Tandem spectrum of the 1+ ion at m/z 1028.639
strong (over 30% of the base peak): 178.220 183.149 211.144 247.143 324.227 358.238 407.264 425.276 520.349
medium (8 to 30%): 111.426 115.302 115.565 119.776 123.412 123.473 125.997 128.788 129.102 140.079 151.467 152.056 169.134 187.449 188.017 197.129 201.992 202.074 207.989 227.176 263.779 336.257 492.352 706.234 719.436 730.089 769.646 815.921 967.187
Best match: LPVPLLTIY [0.98]
Modifications: none; Chemical formula: C52H85N9O12; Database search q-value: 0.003; Observed mass: 1027.632 Da; Order not shown by the fragments: L1-P2, L6-Y9
Fragment annotation: 183.149 (a2+); 211.144 (b2+); 324.227 (internal-PLL); 407.264 (b4+); 425.276 (internal-PLLT); 492.352 (a5+); 520.349 (b5+); 719.436 (y6+)

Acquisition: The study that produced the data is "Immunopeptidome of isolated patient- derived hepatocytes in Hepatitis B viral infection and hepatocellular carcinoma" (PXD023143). The sample material stems from Homo sapiens. Sample conditions: extract: HLA-I bound peptides (immunoprecipitation). Enzyme: none (no digestion step). Mass spectrometer: Orbitrap Fusion Lumos. Fragmentation method: HCD.